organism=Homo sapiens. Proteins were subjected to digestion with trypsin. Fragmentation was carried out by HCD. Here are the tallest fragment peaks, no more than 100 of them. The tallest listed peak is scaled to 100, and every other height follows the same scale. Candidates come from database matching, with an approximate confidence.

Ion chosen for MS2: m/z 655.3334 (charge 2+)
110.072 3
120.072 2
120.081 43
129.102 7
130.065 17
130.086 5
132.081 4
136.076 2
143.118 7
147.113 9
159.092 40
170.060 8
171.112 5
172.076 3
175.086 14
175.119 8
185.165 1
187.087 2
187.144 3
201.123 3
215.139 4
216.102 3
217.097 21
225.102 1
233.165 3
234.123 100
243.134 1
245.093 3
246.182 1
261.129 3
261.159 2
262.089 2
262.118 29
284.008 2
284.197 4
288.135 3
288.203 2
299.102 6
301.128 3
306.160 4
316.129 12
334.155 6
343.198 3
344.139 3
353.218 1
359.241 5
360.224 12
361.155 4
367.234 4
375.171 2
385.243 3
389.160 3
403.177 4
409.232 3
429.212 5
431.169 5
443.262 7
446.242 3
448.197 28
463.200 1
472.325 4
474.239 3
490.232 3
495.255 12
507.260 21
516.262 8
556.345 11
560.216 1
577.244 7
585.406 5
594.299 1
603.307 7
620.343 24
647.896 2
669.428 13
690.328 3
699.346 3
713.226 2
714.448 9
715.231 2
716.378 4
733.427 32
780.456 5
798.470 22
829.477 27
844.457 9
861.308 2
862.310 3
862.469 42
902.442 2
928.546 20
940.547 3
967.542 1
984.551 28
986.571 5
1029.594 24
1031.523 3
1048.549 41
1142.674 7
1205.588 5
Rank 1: NFWELLM(+15.99)NVK
Confidence in the match: 0.99
Not ruled out: none close
PTMs: oxidation on M7
Monoisotopic mass: 1308.6536 Da
Precursor error: -1.1 ppm
Share of listed intensity explained: 66%
Neutral mass: 1308.652 Da
Matched peaks: imm. F = 120.081 | y(1)-H2O = 129.102 | y(1)-NH3 = 130.086 | y(1) = 147.113 | imm. W = 159.092 | internal-EL-CO = 215.139 | a(2) = 234.123 | internal-EL = 243.134 | b(2)-NH3 = 245.093 | y(2) = 246.182 | internal-LM(+15.99) = 261.129 | b(2) = 262.118 | internal-WE-CO = 288.135 | internal-FW-CO = 306.160 | internal-WE = 316.129 | internal-FW = 334.155 | y(3)-NH3 = 343.198 | y(3) = 360.224 | internal-M(+15.99)NV = 361.155 | internal-LM(+15.99)N = 375.171 | internal-WEL = 429.212 | b(3)-NH3 = 431.169 | y(4)-CH4SO = 443.262 | b(3) = 448.197 | internal-FWE = 463.200 | internal-LM(+15.99)NV = 474.239 | y(4)-NH3 = 490.232 | y(4) = 507.260 | y(8)-NH3^2+ = 516.262 | y(5)-CH4SO = 556.345 | b(4)-NH3 = 560.216 | b(4) = 577.244 | y(5) = 620.343 | y(6)-CH4SO = 669.428 | b(5) = 690.328 | y(6) = 733.427 | y(7)-CH4SO = 798.470 | y(7)-H2O = 844.457 | y(7) = 862.469 | y(8)-CH4SO = 984.551 | y(8)-NH3 = 1031.523 | y(8) = 1048.549